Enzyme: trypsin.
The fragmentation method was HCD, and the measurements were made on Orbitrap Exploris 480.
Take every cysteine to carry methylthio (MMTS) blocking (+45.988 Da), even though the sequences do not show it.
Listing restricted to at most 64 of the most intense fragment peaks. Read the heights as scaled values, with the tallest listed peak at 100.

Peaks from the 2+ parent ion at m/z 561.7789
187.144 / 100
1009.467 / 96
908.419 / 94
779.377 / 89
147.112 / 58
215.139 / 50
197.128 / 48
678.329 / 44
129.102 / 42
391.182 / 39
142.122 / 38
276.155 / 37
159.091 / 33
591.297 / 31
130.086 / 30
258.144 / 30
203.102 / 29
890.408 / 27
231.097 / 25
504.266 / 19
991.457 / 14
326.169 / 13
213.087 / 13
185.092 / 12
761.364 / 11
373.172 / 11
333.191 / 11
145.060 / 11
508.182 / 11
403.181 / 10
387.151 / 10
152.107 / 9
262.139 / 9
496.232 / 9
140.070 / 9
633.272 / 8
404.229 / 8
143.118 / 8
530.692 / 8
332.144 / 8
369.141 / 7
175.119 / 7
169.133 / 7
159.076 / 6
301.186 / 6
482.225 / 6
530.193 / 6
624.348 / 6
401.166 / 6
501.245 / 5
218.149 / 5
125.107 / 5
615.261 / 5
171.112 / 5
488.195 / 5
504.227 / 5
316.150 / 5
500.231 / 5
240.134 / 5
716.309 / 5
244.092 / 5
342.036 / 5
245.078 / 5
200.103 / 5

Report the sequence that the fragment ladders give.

For the precursor at m/z 561.7789 in charge state 2+, the neutral mass is 1121.543 Da.

y series, read from the C-terminus, starting from water plus a proton (19.018):
y1 147.112: +128.094 = K
y2 276.155: +129.043 = E
y3 391.182: +115.027 = D
y4 504.266: +113.084 = L/I
y5 591.297: +87.031 = S
y6 678.329: +87.032 = S
y7 779.377: +101.048 = T
y8 908.419: +129.042 = E
y9 1009.467: +101.048 = T
From the final y ion to the whole peptide (MH+): 113.08 = L/I

Sequence matched: ITETSSLDEK (theoretical mass 1121.545 Da). Telling L from I takes more than these masses.

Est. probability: 99%
Fragment ions: a2 (187.14), y9 (1009.47), y8 (908.42), y7 (779.38), y1 (147.11), b2 (215.14), b2-H2O (197.13), y6 (678.33), y1-H2O (129.10), y3 (391.18), y2 (276.16), y5 (591.30), y1-NH3 (130.09), y2-H2O (258.14), internal TE-CO (203.10), y8-H2O (890.41), internal TE (231.10), y4 (504.27), y9-H2O (991.46), b3-H2O (326.17), internal TE-H2O (213.09), y7-H2O (761.36), y3-H2O (373.17), internal SSLD (403.18), y9-H2O++ (496.23), internal TET (332.14), internal SLD (316.15), internal DE (245.08)